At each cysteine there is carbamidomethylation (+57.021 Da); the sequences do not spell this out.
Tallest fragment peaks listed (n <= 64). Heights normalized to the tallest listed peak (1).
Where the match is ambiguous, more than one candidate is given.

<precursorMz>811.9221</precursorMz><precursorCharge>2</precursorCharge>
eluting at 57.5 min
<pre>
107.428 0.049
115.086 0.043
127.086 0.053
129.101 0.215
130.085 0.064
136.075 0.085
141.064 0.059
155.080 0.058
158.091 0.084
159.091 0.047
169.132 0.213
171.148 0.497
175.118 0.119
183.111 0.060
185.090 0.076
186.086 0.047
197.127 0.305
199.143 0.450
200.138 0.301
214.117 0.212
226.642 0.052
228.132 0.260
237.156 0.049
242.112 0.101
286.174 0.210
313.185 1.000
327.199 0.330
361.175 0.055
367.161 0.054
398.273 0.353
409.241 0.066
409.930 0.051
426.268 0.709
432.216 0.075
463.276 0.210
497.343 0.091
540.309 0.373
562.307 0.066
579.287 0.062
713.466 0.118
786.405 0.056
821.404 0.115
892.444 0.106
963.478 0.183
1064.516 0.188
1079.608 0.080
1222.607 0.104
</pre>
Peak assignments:
175.118 y1 +R
361.175 y3 +GE
432.216 y4 +A
579.287 y5 +F
821.404 y7 +EL
892.444 y8 +A
963.478 y9 +A
1064.516 y10 +T
1222.607 y12 +GT
199.143 b2 +VV
158.091 y1-NH3
171.148 a2
Peptide matches:
1. VVTTGTTAAELFAGER: 0.99
Molecular formula: C70H115N19O25 | Precursor mass error: -0.9 ppm | Share of listed intensity explained: 25% | Bond coverage: 10 of 15 | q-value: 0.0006 | Organism: Streptomyces coelicolor

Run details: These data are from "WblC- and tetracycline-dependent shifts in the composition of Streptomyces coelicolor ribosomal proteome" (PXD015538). The sample originates from Streptomyces coelicolor A3(2). Protease used: trypsin. MS2 spectra: HCD, acquired on Q Exactive.